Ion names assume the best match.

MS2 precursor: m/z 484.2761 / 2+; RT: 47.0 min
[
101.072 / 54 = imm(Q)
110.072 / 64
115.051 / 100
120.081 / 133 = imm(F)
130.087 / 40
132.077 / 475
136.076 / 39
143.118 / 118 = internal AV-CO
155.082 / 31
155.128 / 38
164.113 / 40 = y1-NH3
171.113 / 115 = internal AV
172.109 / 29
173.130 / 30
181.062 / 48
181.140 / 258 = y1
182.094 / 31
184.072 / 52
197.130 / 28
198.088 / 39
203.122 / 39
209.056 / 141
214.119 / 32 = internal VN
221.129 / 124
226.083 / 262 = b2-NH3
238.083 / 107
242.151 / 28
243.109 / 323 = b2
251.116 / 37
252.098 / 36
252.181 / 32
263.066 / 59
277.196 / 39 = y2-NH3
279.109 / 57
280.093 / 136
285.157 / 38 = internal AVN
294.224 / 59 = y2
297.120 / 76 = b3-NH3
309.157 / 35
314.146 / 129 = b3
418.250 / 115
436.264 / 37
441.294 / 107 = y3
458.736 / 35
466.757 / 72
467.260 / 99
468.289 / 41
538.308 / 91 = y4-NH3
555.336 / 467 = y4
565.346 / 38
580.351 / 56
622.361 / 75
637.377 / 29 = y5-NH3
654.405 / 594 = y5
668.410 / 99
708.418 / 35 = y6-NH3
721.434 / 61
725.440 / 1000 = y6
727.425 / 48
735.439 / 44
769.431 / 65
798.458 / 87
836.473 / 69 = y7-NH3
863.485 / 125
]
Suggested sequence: NQAVNFLR(+6)
Reliability: 99%
Modified residues: a heavy SILAC label on R8; Elemental formula: C36[13C]6H68N14O12; Protein: Charged multivesicular body protein 1b (CHMP1B, Q7LBR1); Taxon: Homo sapiens; Measured neutral mass: 966.538 Da

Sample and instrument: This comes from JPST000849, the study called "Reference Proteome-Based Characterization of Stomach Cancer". The sample was obtained from Homo sapiens. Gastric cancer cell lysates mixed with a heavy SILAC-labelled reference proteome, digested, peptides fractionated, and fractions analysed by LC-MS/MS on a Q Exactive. The sample: strain: SNU-16; material: cells; health: stomach cancer; fraction: fraction 6. Enzymatic digestion was performed using trypsin. MS instrument: Q Exactive | fragmentation: HCD.